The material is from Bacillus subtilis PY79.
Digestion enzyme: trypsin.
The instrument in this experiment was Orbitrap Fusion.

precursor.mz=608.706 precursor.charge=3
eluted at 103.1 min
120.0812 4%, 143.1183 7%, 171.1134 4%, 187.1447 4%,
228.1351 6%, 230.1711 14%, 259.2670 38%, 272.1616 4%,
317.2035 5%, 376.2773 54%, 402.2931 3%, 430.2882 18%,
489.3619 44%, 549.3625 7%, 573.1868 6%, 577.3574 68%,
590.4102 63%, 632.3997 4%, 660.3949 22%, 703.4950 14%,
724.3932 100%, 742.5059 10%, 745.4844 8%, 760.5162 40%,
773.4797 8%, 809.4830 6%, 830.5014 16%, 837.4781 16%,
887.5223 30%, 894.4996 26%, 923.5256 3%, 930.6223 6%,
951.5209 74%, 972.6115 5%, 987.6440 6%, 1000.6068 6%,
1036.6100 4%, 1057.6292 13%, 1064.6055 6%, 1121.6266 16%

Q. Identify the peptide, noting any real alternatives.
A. [TMT6plex]-SLFM[Oxidation]IGGLGLTLK[TMT6plex] - 0.99

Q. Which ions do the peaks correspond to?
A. {"376.2773": "y1", "489.3619": "y2", "590.4102": "y3", "703.4950": "y4", "760.5162": "y5", "930.6223": "y7", "987.6440": "y8", "317.2035": "b1", "430.2882": "b2", "577.3574": "b3", "724.3932": "b4", "837.4781": "b5", "894.4996": "b6", "951.5209": "b7", "1064.6055": "b8", "1121.6266": "b9", "742.5059": "y5-H2O", "660.3949": "b4-CH4SO", "773.4797": "b5-CH4SO", "830.5014": "b6-CH4SO", "887.5223": "b7-CH4SO", "1000.6068": "b8-CH4SO", "1057.6292": "b9-CH4SO", "402.2931": "a2", "549.3625": "a3", "809.4830": "a5", "923.5256": "a7", "1036.6100": "a8", "143.1183": "int. IG-CO", "171.1134": "int. IG", "228.1351": "int. IGG", "272.1616": "int. GLT", "120.0812": "imm(F)", "230.1711": "intact tag"}

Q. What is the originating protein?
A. NADH dehydrogenase-like protein YumB (yumB, O05267), residues 387 to 399.

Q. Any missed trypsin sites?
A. No.

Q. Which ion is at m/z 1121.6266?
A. That's b9 at m/z 1121.6266, in other words the first 9 residues (SLFMIGGLG), charge 1+.

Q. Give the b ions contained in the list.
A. b1, b2, b3, b4, b5, b6, b7, b8 and b9.